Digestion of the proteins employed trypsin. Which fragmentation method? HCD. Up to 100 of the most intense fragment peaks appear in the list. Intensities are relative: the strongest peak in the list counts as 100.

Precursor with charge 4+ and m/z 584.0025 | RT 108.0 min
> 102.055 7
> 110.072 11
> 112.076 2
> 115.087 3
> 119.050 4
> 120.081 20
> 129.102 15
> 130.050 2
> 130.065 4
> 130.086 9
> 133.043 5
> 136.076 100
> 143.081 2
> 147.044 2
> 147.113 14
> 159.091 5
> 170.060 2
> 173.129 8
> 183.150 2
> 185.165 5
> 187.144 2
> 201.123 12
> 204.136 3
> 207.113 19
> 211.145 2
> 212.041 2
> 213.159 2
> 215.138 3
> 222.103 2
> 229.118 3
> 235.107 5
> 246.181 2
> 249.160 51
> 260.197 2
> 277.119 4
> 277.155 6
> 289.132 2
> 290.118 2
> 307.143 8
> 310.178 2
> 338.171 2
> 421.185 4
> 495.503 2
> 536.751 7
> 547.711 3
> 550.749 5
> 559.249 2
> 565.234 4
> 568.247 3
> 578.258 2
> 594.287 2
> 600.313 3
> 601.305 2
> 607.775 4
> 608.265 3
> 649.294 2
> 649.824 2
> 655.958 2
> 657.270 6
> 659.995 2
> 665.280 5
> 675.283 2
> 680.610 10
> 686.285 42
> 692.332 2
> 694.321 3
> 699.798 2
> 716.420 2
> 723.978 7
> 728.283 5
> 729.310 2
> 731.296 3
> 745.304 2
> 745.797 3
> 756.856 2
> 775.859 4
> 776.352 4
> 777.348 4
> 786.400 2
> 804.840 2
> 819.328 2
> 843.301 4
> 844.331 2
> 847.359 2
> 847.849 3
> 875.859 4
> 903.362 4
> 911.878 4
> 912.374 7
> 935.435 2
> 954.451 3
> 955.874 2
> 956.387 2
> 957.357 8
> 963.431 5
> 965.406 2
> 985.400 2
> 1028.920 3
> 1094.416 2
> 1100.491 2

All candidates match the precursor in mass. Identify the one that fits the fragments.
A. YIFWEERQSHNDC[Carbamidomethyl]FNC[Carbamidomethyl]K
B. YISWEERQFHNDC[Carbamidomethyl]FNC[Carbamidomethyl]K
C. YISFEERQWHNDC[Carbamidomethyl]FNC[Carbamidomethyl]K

C, i.e. YISFEERQWHNDC[Carbamidomethyl]FNC[Carbamidomethyl]K.

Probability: 0.99
Peak assignments: 102.055 is imm. E, 110.072 is imm. H, 120.081 is imm. F, 129.102 is y1-H2O, 130.086 is y1-NH3, 133.043 is imm. C(cam), 136.076 is imm. Y, 147.113 is y1, 159.091 is imm. W, 173.129 is IS-CO internal, 201.123 is IS internal, 207.113 is SF-CO internal, 235.107 is SF internal, 249.160 is a2, 277.119 is FE internal, 277.155 is b2, 289.132 is y2-H2O, 290.118 is y2-NH3, 307.143 is y2, 421.185 is y3, 547.711 is y8(2+), 565.234 is y12(3+), 568.247 is y4, 657.270 is y14(3+), 686.285 is y15(3+), 723.978 is y16(3+), 728.283 is y5, 843.301 is y6, 847.359 is y12(2+), 903.362 is y13-NH3(2+), 911.878 is y13(2+), 912.374 is y13(2+) 13C, 957.357 is y7, 985.400 is y14(2+), 1028.920 is y15(2+), 1094.416 is y8